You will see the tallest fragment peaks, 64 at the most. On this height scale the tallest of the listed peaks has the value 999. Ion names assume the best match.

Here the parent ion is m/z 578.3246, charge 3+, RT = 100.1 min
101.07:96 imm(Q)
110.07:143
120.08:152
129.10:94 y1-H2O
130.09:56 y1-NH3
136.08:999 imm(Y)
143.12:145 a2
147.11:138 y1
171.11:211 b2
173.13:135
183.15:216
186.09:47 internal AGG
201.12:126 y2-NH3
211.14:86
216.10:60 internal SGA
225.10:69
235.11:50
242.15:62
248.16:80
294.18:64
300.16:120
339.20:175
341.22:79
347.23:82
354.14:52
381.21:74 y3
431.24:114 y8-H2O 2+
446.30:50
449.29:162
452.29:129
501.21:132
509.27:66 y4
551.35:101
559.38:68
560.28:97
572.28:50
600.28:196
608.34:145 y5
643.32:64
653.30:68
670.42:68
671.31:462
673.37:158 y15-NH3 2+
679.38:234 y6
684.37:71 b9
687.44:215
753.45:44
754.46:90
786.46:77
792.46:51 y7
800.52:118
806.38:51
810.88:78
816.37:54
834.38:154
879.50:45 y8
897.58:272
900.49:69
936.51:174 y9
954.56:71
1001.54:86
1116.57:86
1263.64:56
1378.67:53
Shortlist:
1) VAISGAAGGLGSLAVQYAK, firm, 99%
Modified residues: none | Chemical formula: C77H129N21O24 | Theoretical neutral mass: 1731.9519 Da | Error: +0.0 ppm | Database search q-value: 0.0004 | Observed mass: 1731.952 Da | Specificity: one end was not made by the enzyme

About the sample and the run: The peptides come from proteins digested with trypsin. Precursor fragmentation: HCD.